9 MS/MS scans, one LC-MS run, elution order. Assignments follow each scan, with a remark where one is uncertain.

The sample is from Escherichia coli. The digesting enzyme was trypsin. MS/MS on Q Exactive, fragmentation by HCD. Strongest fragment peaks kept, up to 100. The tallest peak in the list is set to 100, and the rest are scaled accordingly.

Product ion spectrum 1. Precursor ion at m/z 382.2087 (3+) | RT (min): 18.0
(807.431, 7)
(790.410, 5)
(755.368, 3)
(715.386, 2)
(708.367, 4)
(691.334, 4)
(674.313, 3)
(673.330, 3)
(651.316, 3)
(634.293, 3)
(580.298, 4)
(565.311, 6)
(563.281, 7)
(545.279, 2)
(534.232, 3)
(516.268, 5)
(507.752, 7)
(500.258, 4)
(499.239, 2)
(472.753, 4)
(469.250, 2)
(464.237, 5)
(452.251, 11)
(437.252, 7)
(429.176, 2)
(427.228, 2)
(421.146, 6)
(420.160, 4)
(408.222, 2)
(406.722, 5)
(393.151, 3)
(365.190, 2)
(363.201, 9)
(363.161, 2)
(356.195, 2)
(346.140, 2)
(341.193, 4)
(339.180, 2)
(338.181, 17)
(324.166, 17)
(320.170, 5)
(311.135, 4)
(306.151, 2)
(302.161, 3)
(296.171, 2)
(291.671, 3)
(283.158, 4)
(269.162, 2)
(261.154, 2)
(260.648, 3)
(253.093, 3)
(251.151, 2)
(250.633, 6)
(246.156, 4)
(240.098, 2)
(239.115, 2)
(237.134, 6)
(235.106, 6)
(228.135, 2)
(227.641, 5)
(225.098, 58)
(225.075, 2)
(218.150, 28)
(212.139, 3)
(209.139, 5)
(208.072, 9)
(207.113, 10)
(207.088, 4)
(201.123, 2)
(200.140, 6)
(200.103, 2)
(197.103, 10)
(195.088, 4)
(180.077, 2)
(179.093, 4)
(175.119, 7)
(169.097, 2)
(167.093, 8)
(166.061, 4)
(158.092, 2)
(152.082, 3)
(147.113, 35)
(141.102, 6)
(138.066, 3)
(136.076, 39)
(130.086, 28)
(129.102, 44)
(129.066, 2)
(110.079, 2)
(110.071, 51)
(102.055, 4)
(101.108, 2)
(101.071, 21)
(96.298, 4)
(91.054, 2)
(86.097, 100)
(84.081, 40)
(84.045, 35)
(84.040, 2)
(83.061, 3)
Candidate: LSHVQQAYAK (very strong)
Elemental formula: C51H81N15O15; Precursor error: +0.5 ppm; Explained intensity: 78%
Annotation:
84.045: immonium Q-NH3
84.081: immonium K-NH3
86.097: immonium L/I
101.071: immonium Q
101.108: immonium K
110.071: immonium H
129.102: y1-H2O
130.086: y1-NH3
136.076: immonium Y
147.113: y1
197.103: internal SH-CO
200.103: internal QA
200.140: y2-H2O
201.123: b2
207.088: internal SH-H2O
207.113: internal AY-CO
209.139: internal HV-CO
218.150: y2
225.098: internal SH
228.135: internal VQ
235.106: internal AY
237.134: internal HV
283.158: b5²⁺
320.170: b3-H2O
324.166: internal SHV
338.181: b3
356.195: internal VQQ
363.201: y3-H2O
365.190: internal HVQ
427.228: internal VQQA
437.252: b4
452.251: y4
464.237: b8²⁺
472.753: y8²⁺
507.752: y9-NH3²⁺
516.268: y9²⁺
563.281: y5-NH3
565.311: b5
691.334: y6-NH3
708.367: y6
790.410: y7-NH3
807.431: y7

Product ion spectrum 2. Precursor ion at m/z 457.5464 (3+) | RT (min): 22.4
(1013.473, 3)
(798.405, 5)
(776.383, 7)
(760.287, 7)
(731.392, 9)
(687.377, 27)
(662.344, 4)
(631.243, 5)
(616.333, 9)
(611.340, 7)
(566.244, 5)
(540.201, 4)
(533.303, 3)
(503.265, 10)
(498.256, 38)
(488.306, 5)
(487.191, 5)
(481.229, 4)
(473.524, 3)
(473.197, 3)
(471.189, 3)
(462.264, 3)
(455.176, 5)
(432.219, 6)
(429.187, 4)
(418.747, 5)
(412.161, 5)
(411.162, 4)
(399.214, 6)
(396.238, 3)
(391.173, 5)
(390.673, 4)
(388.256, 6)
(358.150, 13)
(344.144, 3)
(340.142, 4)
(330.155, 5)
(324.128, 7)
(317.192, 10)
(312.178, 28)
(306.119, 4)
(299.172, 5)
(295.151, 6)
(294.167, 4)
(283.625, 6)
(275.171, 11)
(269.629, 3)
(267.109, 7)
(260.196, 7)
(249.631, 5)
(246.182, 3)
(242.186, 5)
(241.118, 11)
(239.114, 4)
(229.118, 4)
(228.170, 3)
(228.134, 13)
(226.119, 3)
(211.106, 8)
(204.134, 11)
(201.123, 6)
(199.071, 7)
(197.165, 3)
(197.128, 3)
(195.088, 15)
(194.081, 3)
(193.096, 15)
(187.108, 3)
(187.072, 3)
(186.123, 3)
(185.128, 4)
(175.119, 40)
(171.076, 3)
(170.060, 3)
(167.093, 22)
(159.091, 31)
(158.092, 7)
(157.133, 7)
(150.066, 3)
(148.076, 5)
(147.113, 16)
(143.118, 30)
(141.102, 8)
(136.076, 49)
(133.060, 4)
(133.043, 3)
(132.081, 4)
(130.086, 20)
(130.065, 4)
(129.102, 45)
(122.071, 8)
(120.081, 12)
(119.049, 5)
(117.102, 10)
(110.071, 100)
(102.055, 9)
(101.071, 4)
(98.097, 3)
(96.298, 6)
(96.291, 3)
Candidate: YGHESGEIWHR (very strong)
Elemental formula: C61H83N19O18; Precursor error: +0.7 ppm; Explained intensity: 49%
Annotation:
102.055: immonium E
110.071: immonium H
136.076: immonium Y
158.092: y1-NH3
159.091: immonium W
167.093: internal GH-CO
175.119: y1
187.072: internal GE
193.096: a2
195.088: internal GH
239.114: internal HE-CO
241.118: y3-NH3²⁺
249.631: y3²⁺
267.109: internal HE
294.167: y2-H2O
295.151: y2-NH3
306.119: internal GHE-H2O
312.178: y2
324.128: internal GHE
330.155: a3
340.142: b3-H2O
358.150: b3
411.162: internal GHES
481.229: y3-NH3
487.191: b4
498.256: y3
611.340: y4
631.243: b6
760.287: b7
1013.473: y8

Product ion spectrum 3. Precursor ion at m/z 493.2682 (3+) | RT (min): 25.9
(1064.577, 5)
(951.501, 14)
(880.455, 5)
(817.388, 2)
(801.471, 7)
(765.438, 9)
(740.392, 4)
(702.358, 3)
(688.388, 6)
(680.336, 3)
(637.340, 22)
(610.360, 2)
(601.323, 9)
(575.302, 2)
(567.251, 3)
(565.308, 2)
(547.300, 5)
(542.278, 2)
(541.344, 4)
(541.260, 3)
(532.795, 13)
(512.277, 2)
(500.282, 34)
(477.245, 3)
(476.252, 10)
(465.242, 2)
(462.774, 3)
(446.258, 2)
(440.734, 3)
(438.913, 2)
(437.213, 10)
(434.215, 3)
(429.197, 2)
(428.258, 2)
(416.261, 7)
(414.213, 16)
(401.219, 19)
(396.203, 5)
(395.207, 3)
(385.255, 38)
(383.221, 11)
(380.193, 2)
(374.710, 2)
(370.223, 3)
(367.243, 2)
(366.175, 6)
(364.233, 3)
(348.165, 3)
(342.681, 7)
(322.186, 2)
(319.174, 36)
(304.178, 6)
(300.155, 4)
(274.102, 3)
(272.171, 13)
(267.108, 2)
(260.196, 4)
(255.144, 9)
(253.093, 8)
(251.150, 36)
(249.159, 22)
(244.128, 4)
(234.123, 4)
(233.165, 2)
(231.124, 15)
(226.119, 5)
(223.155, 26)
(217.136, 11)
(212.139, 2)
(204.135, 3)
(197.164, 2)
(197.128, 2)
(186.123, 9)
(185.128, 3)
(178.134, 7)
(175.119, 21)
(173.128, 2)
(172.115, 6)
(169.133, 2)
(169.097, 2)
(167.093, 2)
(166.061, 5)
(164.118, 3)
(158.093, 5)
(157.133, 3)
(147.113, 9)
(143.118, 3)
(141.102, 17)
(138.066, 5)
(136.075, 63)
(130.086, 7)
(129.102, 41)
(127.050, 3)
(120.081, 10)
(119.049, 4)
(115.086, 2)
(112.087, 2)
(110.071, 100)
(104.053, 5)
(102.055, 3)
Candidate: YLHLADKHDLPR (very strong)
Elemental formula: C67H104N20O18; Precursor error: -0.7 ppm; Explained intensity: 67%
Annotation:
110.071: immonium H
112.087: immonium R-NH3
136.075: immonium Y
157.133: internal LA-CO
158.093: y1-NH3
175.119: y1
185.128: internal LA
223.155: internal LH-CO
244.128: internal DK
249.159: a2
251.150: internal LH
253.093: internal HD
255.144: y2-NH3
272.171: y2
300.155: internal LAD
319.174: y5²⁺
322.186: internal HLA
364.233: internal LHL
366.175: internal HDL
367.243: y3-H2O
374.710: y6-NH3²⁺
383.221: y6²⁺
385.255: y3
396.203: b3-H2O
401.219: y10³⁺
414.213: b3
437.213: internal HLAD
438.913: y11³⁺
440.734: y7²⁺
476.252: y8²⁺
500.282: y4
532.795: y9²⁺
601.323: y10²⁺
637.340: y5
765.438: y6
880.455: y7
951.501: y8
1064.577: y9

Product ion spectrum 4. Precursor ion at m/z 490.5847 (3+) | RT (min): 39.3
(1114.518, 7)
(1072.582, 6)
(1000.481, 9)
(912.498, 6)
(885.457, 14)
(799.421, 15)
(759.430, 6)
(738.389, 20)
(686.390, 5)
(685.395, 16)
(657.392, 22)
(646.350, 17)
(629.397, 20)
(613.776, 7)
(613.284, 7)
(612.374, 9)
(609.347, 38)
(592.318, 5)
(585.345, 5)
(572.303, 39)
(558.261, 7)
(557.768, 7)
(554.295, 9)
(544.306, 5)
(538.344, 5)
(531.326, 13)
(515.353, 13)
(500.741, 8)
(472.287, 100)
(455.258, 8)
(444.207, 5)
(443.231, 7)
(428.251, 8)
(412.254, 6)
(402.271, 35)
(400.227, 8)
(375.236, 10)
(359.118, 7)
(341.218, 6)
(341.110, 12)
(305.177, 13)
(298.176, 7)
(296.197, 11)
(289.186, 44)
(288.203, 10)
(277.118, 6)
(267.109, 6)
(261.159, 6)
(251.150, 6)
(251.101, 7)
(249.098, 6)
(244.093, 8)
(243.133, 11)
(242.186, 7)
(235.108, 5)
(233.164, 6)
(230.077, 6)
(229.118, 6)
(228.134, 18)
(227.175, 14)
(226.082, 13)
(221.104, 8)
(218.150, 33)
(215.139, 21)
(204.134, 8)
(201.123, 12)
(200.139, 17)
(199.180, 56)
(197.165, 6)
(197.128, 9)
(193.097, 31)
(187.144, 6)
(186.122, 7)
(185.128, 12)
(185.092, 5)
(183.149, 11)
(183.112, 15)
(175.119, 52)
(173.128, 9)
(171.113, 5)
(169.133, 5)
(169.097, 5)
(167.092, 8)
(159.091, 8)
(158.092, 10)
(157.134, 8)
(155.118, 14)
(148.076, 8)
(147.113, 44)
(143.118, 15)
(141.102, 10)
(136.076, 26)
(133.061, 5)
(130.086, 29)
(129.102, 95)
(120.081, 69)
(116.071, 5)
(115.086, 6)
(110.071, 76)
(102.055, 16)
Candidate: ILENDFEHPSIR (very strong)
Elemental formula: C65H100N18O21; Precursor error: +0.8 ppm; Explained intensity: 39%
Annotation:
102.055: immonium E
110.071: immonium H
120.081: immonium F
158.092: y1-NH3
175.119: y1
199.180: a2
227.175: b2
228.134: y4-NH3²⁺
288.203: y2
298.176: internal PSI
305.177: y5²⁺
341.110: internal END-H2O
359.118: internal END
375.236: y3
443.231: y7²⁺
455.258: y4-NH3
472.287: y4
500.741: y8²⁺
557.768: y9²⁺
592.318: y5-NH3
609.347: y5
613.284: y10-H2O²⁺
613.776: y10-NH3²⁺
738.389: y6
885.457: y7
1000.481: y8
1114.518: y9

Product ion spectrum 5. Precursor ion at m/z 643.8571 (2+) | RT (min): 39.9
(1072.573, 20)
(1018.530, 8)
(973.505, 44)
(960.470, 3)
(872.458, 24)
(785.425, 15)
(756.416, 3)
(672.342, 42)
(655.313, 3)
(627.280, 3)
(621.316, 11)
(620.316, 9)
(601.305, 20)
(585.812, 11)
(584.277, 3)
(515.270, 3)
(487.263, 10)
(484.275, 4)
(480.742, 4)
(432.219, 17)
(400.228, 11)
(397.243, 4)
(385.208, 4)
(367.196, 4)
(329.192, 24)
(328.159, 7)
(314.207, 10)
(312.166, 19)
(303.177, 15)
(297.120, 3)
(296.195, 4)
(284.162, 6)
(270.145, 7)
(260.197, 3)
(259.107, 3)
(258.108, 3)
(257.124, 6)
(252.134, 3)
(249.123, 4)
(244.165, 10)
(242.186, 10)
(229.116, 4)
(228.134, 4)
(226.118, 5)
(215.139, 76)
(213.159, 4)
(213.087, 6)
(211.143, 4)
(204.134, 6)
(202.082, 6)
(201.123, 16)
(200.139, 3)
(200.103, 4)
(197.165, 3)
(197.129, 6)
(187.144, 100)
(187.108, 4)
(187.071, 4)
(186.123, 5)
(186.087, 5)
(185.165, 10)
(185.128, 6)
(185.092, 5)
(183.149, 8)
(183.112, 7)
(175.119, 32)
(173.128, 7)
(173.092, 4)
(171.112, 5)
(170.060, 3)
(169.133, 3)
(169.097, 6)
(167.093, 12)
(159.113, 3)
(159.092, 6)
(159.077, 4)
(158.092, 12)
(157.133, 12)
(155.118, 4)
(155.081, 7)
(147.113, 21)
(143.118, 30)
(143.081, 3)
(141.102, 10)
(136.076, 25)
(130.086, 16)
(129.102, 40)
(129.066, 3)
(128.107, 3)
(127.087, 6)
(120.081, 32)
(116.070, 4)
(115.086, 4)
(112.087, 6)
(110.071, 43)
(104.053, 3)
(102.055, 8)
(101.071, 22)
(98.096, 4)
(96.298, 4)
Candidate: TLVTSIANSAPGR (very strong)
Elemental formula: C54H95N17O19; Precursor error: +0.5 ppm; Explained intensity: 54%
Annotation:
112.087: immonium R-NH3
127.087: internal PG-CO
141.102: internal AP-CO
155.081: internal PG
157.133: internal IA-CO
158.092: y1-NH3
159.077: internal SA
169.097: internal AP
173.128: internal VT-CO
175.119: y1
183.112: internal VT-H2O
185.128: internal IA
185.165: internal LV-CO
186.087: internal AN
187.144: a2
197.129: b2-H2O
201.123: internal VT
202.082: internal NS
213.159: internal LV
215.139: b2
226.118: internal APG
296.195: b3-H2O
312.166: y3-NH3
314.207: b3
328.159: y7-NH3²⁺
329.192: y3
397.243: b4-H2O
400.228: y4
484.275: b5-H2O
487.263: y5
584.277: y6-NH3
601.305: y6
655.313: y7-NH3
672.342: y7
785.425: y8
872.458: y9
973.505: y10
1072.573: y11

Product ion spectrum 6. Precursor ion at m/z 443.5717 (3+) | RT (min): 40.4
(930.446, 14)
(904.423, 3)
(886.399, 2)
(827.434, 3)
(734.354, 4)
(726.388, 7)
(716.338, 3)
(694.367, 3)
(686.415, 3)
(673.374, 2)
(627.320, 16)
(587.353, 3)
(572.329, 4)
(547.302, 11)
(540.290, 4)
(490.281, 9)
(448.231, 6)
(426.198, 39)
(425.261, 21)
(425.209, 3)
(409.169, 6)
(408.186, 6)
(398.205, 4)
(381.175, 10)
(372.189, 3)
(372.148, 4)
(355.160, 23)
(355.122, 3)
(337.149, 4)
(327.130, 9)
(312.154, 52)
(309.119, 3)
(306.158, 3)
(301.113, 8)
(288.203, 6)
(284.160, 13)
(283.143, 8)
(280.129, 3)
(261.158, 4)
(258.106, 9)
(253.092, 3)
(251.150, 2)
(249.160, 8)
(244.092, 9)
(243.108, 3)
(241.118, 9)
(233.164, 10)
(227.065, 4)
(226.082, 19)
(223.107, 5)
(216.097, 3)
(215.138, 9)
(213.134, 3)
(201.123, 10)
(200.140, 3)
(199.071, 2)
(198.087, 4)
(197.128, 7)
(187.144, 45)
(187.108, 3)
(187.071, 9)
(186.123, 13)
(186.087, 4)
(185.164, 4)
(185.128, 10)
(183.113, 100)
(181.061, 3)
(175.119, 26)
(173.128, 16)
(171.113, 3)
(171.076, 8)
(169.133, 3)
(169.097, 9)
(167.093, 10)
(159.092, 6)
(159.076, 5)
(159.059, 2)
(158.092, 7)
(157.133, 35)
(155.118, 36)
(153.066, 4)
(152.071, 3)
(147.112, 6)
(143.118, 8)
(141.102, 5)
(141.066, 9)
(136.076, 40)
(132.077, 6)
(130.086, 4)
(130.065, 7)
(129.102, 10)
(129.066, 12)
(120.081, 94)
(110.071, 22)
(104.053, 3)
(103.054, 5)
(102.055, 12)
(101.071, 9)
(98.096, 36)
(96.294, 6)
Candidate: TLLM(+15.99)AGVSHDLR (moderate); alternatively TLLM(+15.99)AGVSDHLR (very weak)
Annotation for the leading candidate:
104.053: immonium M
110.071: immonium H
158.092: y1-NH3
175.119: y1
187.144: a2
197.128: b2-H2O
215.138: b2
288.203: y2
540.290: y4
627.320: y5
726.388: y6

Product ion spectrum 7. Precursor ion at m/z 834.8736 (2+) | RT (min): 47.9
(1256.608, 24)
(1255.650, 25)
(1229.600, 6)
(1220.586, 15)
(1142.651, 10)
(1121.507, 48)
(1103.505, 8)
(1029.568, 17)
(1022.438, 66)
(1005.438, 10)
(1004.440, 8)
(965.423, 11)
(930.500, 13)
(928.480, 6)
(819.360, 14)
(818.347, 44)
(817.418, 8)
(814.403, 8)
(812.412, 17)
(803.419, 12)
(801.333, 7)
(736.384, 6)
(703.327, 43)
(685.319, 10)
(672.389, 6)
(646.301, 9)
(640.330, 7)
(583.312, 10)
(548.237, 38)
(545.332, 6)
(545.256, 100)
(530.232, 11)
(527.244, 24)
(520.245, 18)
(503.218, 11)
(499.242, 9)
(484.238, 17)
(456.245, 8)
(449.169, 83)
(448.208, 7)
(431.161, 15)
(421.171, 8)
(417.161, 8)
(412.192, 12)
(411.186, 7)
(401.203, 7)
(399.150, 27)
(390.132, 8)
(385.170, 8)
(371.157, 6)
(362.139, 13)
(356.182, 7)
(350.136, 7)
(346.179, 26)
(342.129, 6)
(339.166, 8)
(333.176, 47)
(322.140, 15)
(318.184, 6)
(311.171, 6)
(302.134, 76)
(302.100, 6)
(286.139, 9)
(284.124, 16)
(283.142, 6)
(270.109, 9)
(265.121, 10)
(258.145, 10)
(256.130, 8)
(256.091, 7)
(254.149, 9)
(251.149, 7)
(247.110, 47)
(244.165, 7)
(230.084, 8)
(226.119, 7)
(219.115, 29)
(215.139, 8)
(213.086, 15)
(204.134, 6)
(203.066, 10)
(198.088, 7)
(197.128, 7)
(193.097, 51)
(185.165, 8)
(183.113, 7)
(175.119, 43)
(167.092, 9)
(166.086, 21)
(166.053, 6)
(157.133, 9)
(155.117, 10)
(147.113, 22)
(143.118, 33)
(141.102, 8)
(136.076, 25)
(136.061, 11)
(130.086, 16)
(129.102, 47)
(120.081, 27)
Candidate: SDVM(+15.99)VVGFDGTPDGEK (very strong)
Elemental formula: C70H109N17O28S; Precursor error: -1.3 ppm; Explained intensity: 63%
Annotation:
120.081: immonium F
129.102: y1-H2O
130.086: y1-NH3
147.113: y1
203.066: b2
213.086: internal PD
219.115: internal VM(+15.99)-CO
247.110: internal VM(+15.99)
256.130: internal GTP
258.145: y2-H2O
270.109: internal PDG
284.124: b3-H2O
302.100: internal DGE
302.134: b3
333.176: y3
346.179: internal VM(+15.99)V
362.139: internal DVM(+15.99)
371.157: internal DGTP
385.170: b4-CH4SO
399.150: internal PDGE
421.171: a4
431.161: b4-H2O
448.208: y4
449.169: b4
484.238: b5-CH4SO
503.218: y10-NH3²⁺
520.245: a5
527.244: y5-H2O
530.232: b5-H2O
545.256: y5
548.237: b5
640.330: b7-CH4SO
646.301: y6
685.319: y7-H2O
703.327: y7
801.333: y8-NH3
818.347: y8
965.423: y9
1004.440: y10-H2O
1005.438: b10-H2O
1022.438: y10
1103.505: y11-H2O
1121.507: y11
1220.586: y12

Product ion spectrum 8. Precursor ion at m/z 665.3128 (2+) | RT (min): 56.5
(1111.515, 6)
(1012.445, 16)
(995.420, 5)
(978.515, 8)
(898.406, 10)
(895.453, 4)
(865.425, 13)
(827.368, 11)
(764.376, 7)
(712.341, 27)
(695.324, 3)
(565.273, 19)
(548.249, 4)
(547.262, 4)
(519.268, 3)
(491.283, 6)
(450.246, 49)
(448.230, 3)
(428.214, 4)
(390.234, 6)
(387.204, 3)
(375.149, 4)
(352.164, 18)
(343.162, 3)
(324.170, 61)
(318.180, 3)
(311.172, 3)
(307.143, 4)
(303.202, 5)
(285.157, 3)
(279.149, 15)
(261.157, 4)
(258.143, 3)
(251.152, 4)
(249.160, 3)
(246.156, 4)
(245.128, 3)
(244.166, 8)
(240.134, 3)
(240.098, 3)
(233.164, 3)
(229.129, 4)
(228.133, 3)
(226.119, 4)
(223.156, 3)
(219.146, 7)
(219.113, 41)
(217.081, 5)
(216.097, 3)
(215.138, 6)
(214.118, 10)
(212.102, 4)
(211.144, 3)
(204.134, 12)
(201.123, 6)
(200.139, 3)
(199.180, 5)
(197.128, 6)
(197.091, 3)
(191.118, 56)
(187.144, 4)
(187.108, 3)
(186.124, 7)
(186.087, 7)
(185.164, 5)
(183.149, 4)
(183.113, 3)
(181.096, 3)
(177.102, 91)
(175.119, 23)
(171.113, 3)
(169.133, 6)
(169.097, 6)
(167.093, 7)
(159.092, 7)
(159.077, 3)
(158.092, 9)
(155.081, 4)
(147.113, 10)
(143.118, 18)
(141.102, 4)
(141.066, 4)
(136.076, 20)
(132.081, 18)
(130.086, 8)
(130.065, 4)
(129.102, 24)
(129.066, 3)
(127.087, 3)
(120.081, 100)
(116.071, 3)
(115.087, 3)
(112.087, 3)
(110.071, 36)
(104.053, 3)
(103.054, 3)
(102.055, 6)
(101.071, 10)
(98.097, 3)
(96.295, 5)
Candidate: AFVNADFDGFAR (very strong)
Elemental formula: C61H84N16O18; Precursor error: -2.9 ppm; Explained intensity: 38%
Annotation:
112.087: immonium R-NH3
120.081: immonium F
158.092: y1-NH3
175.119: y1
191.118: a2
219.113: b2
229.129: y2-NH3
246.156: y2
285.157: internal VNA
318.180: b3
450.246: y4
547.262: y5-H2O
548.249: y5-NH3
565.273: y5
712.341: y6
827.368: y7
898.406: y8
995.420: y9-NH3
1012.445: y9
1111.515: y10

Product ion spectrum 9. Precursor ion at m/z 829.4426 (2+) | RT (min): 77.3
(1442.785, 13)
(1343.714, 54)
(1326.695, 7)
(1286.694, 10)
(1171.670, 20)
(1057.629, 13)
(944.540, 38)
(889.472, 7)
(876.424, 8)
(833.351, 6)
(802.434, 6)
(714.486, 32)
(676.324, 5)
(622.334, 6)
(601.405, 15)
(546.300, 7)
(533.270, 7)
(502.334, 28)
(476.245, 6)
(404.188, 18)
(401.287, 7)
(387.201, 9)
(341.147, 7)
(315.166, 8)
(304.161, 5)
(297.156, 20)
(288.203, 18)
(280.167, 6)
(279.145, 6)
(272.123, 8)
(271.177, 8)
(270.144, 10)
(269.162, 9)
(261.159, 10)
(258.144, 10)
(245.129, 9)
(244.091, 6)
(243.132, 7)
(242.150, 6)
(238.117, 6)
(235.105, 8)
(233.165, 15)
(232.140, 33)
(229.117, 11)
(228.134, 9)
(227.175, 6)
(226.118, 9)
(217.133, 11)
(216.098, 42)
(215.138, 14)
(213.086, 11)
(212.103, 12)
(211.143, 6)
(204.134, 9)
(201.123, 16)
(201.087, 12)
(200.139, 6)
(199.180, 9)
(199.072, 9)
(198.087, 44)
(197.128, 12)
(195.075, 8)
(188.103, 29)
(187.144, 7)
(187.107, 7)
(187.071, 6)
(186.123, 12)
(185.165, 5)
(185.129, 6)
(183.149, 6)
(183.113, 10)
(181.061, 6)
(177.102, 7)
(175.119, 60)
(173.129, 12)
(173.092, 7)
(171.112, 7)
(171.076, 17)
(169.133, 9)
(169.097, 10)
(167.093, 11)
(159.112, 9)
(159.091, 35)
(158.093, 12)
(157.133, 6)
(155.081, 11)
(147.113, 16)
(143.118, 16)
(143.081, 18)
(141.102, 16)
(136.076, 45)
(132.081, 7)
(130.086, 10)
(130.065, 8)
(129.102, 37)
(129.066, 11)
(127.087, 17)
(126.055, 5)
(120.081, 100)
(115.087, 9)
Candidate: NTVGDNLDDLVTILR (very strong)
Elemental formula: C70H120N20O26; Precursor error: +1.4 ppm; Explained intensity: 36%
Annotation:
158.093: y1-NH3
175.119: y1
188.103: a2
198.087: b2-H2O
199.072: b2-NH3
216.098: b2
258.144: internal TVG
271.177: y2-NH3
272.123: internal VGD
288.203: y2
297.156: b3-H2O
315.166: b3
401.287: y3
502.334: y4
601.405: y5
714.486: y6
944.540: y8
1057.629: y9
1171.670: y10
1286.694: y11
1326.695: y12-NH3
1343.714: y12
1442.785: y13